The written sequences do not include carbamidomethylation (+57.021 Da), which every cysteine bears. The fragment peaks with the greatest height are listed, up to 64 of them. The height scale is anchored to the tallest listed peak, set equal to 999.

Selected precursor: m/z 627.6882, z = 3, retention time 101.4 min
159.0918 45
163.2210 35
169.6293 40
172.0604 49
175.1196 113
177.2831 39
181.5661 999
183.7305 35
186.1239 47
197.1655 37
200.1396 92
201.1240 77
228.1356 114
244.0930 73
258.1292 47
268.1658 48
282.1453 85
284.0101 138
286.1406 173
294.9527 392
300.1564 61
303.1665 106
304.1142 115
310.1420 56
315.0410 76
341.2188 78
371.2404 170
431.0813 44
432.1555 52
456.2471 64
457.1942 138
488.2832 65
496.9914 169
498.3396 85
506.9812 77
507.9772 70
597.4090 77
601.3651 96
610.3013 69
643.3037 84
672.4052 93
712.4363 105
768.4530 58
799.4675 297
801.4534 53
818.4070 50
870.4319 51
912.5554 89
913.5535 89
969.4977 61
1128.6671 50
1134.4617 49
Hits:
1. ENINTAINVLSDLLPVR [almost certain, 99%]
Calculated monoisotopic mass: 1880.0367 Da | Matched intensity: 23% | Bonds covered: 9 of 16 | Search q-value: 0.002 | Taxon: Saccharomyces cerevisiae | Measured neutral mass: 1880.043 Da
Ion assignments:
175.1196: y1
186.1239: y3++
244.0930: b2
371.2404: y3
597.4090: y5
643.3037: b6
712.4363: y6
799.4675: y7
870.4319: b8
912.5554: y8
913.5535: y8 M+1
969.4977: b9

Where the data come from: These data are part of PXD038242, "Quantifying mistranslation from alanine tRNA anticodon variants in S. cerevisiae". Species of origin: Saccharomyces cerevisiae. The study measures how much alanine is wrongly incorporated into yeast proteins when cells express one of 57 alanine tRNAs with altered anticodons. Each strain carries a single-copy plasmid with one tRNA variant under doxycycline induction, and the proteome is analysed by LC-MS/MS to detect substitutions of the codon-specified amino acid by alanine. Sample details: material: cells; medium: medium lacking leucine and uracil. The proteins underwent trypsin digestion. Tandem mass spectra were obtained on Orbitrap Eclipse by means of HCD fragmentation.